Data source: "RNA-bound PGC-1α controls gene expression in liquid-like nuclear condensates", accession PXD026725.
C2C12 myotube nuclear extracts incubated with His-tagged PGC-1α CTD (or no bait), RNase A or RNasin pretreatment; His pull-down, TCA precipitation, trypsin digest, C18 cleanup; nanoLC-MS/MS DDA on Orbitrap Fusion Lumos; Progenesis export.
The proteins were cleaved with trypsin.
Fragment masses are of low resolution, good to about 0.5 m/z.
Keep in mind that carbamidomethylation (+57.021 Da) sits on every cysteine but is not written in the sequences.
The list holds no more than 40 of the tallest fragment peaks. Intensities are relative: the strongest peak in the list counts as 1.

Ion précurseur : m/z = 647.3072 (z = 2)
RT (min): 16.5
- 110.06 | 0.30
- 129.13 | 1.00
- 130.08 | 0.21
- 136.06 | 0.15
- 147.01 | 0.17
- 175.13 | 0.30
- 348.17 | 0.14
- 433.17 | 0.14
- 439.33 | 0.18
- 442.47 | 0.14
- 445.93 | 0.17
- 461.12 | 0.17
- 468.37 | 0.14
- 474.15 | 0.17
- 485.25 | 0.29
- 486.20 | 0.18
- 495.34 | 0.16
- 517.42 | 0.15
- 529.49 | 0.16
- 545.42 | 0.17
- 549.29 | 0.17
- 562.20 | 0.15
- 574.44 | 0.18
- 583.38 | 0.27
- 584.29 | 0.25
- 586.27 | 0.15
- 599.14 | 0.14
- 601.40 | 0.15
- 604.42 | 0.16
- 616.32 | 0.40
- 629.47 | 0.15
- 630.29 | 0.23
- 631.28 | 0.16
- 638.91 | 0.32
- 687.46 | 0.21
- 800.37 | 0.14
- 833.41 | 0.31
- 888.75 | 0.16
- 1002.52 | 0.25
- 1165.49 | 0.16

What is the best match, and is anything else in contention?
1. KYDSLSDHNSK 0.99

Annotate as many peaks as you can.
129.13 -> y(1)-H2O | 110.06 -> H immonium | 485.25 -> y(4) | 583.38 -> y(10)++ or y(5)-NH3 | 1002.52 -> y(9) | 687.46 -> y(6) | 574.44 -> b(10)++ or y(10)-H2O++ | 147.01 -> y(1) | 1165.49 -> y(10) | 136.06 -> Y immonium | 800.37 -> y(7) | 348.17 -> y(3)

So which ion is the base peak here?
That peak, m/z 129.13, is y(1)-H2O: the last residue (K), charge 1+ after loss of water.